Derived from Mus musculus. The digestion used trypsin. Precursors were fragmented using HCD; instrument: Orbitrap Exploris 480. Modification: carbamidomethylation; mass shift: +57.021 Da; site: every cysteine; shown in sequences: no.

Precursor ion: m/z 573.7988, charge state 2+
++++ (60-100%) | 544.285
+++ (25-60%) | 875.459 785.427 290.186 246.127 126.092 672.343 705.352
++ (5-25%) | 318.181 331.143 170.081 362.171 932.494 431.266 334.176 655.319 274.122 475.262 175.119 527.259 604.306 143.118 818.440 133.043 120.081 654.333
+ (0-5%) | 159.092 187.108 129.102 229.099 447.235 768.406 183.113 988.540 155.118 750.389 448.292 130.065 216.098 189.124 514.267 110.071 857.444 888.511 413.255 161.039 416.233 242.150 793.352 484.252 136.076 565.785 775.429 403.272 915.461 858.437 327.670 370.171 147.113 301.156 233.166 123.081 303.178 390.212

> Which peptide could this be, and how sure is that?
K(mal)FLQPGSQR
Est. probability: 99%

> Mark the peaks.
120.081 [immonium F]; 175.119 [y1]; 187.108 [a1]; 216.098 [int SQ]; 242.150 [int LQ]; 303.178 [y2]; 327.670 [y6-H2O(2+)]; 334.176 [a2]; 362.171 [b2]; 370.171 [int QPGS]; 390.212 [y3]; 447.235 [y4]; 527.259 [y5-NH3]; 544.285 [y5]; 654.333 [y6-H2O]; 655.319 [y6-NH3]; 672.343 [y6]; 768.406 [y7-NH3]; 785.427 [y7]; 915.461 [y8-NH3]; 932.494 [y8]

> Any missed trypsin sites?
Missed sites: 0.

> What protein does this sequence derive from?
Glutathione S-transferase A1 (Gsta1, P13745), residues 196 to 204 (not unique: other genes encoding it, 3).

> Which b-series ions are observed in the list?
b2.

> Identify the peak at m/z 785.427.
m/z 785.427 corresponds to y7, i.e. the last 7 residues (LQPGSQR), charge 1+.